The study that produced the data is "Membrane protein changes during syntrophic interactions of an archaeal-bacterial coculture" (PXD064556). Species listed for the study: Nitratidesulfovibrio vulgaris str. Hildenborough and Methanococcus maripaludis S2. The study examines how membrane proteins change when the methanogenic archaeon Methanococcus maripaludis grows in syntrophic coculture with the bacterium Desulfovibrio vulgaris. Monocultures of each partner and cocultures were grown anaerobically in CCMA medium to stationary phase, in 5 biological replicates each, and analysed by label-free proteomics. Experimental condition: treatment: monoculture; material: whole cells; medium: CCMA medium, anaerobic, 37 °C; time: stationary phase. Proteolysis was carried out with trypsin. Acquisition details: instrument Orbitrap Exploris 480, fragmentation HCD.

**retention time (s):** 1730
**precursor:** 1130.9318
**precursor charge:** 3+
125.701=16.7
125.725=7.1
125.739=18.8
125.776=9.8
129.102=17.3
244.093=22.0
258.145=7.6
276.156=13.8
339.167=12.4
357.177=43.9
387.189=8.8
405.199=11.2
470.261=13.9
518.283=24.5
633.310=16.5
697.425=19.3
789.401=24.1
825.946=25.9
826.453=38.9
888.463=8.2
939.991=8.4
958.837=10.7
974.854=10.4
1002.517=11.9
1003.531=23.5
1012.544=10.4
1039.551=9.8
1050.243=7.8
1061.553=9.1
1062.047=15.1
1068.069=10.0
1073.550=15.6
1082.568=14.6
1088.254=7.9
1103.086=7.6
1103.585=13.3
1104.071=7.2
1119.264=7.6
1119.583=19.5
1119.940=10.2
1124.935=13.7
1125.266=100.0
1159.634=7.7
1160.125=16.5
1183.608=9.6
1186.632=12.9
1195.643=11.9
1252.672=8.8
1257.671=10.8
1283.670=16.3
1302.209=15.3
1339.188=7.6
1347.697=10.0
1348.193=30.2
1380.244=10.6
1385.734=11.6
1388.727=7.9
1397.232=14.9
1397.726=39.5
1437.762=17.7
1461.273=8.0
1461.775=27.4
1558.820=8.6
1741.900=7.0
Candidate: ENLLKVESLKDLNEDHKQALANVGVDIEEK, 99%
Modified residues: none
Calculated monoisotopic mass: 3389.7678 Da
Precursor error: +1.7 ppm
Cleavages seen: 18 of 29
Protein match: SUF system FeS cluster assembly SufBD core domain-containing protein (MMP1169, Q6LY24)
Location: 38-67
Protein's organism: Methanococcus maripaludis
Precursor neutral mass: 3389.774 Da
Stretches of unproven order: E1-N2, E7-D11, L12-D15, H16-K17, G24-V25, E29-K30
Fragment annotation:
129.102,y1-H2O
244.093,b2
258.145,y2-H2O
276.156,y2
339.167,b3-H2O
357.177,b3
387.189,y3-H2O
405.199,y3
470.261,b4
518.283,y4
633.310,y5
697.425,b6
789.401,y7
825.946,y15^2
826.453,y15^2+i
888.463,y8
1002.517,y9
1003.531,b17^2
1061.553,y19^2
1062.047,y19^2+i
1073.550,y10
1103.086,b19^2
1103.585,b19^2+i
1124.935,precursor-H2O^3
1125.266,precursor-NH3^3
1159.634,b20^2
1186.632,y11
1252.672,b11-NH3
1257.671,y12
1339.188,y24-NH3^2
1347.697,y24^2
1348.193,y24^2+i
1385.734,y13
1397.232,y25^2
1397.726,y25^2+i
1461.273,y26^2